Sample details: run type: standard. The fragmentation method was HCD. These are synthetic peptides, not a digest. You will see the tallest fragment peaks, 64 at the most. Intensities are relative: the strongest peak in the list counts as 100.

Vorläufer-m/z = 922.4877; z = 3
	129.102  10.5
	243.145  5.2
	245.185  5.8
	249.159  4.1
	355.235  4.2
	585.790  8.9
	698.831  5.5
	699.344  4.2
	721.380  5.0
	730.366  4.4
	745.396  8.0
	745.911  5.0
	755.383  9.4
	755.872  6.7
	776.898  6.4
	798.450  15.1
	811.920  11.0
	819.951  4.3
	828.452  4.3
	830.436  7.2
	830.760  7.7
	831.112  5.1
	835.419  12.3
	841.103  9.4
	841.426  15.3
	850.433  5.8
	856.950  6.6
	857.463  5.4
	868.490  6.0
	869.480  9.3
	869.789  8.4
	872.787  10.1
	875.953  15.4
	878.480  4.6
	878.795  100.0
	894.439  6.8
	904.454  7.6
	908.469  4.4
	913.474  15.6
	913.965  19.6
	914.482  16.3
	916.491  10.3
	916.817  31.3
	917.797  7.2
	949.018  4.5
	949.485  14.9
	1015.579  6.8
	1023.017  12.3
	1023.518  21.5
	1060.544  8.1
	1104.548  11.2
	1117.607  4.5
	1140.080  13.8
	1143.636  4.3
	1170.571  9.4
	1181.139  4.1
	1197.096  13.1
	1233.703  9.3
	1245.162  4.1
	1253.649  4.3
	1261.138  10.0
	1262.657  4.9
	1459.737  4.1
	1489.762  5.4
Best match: LYQQLSHYHPEILQFFYANKIL (0.99)
Mods: none
Formula: C134H193N31O33
Explained intensity: 41%
Order not fixed by the main ion series: L1-Y2, Q4-L5, S6-H9, P10-E11
Explained peaks:
	129.102  10.5 [none]
	243.145  5.2 [none]
	245.185  5.8 [y2]
	249.159  4.1 [a2]
	355.235  4.2 [ILQ internal]
	585.790  8.9 [b9++]
	698.831  5.5 [b11++]
	699.344  4.2 [none]
	721.380  5.0 [none]
	730.366  4.4 [none]
	745.396  8.0 [none]
	745.911  5.0 [none]
	755.383  9.4 [b12++]
	755.872  6.7 [none]
	776.898  6.4 [none]
	798.450  15.1 [y13++]
	811.920  11.0 [b13++]
	819.951  4.3 [none]
	828.452  4.3 [none]
	830.436  7.2 [y20+++]
	830.760  7.7 [none]
	831.112  5.1 [none]
	835.419  12.3 [none]
	841.103  9.4 [none]
	841.426  15.3 [none]
	850.433  5.8 [none]
	856.950  6.6 [none]
	857.463  5.4 [none]
	868.490  6.0 [y7]
	869.480  9.3 [none]
	869.789  8.4 [none]
	872.787  10.1 [none]
	875.953  15.4 [b14++]
	878.480  4.6 [none]
	878.795  100.0 [none]
	894.439  6.8 [none]
	904.454  7.6 [none]
	908.469  4.4 [none]
	913.474  15.6 [none]
	913.965  19.6 [none]
	914.482  16.3 [none]
	916.491  10.3 [p-H2O+++]
	916.817  31.3 [p-NH3+++]
	917.797  7.2 [none]
	949.018  4.5 [none]
	949.485  14.9 [b15++]
	1015.579  6.8 [y8]
	1023.017  12.3 [b16++]
	1023.518  21.5 [b16++ isotope]
	1060.544  8.1 [y17++]
	1104.548  11.2 [b17++]
	1117.607  4.5 [none]
	1140.080  13.8 [b18++]
	1143.636  4.3 [y9]
	1170.571  9.4 [b9]
	1181.139  4.1 [y19++]
	1197.096  13.1 [b19++]
	1233.703  9.3 [none]
	1245.162  4.1 [y20++]
	1253.649  4.3 [none]
	1261.138  10.0 [b20++]
	1262.657  4.9 [none]
	1459.737  4.1 [none]
	1489.762  5.4 [none]